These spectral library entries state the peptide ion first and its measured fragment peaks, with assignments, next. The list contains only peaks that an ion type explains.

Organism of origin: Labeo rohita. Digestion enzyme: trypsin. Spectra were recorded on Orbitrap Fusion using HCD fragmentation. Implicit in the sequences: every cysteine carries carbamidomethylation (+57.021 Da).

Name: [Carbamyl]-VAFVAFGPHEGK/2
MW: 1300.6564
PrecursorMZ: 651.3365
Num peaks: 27
102.054 10 immonium E
110.070 15 immonium H
115.085 42 a1
120.079 55 immonium F
129.101 25 y1-H2O
130.085 13 y1-NH3
143.080 45 b1
143.116 7 internal-VA-CO
147.112 26 y1
171.112 16 internal-VA
191.116 15 internal-AF-CO
204.133 10 y2
214.117 92 b2
219.110 12 internal-AF
219.148 16 internal-FV-CO
247.142 11 internal-FV
318.177 19 internal-AFV
361.184 55 b3
373.183 37 internal-AFGP
460.250 22 b4
470.233 12 y4
567.282 22 y5
624.301 36 y6
771.371 51 y7
842.408 100 y8
941.475 67 y9
1088.552 14 y10
Reliability: 90%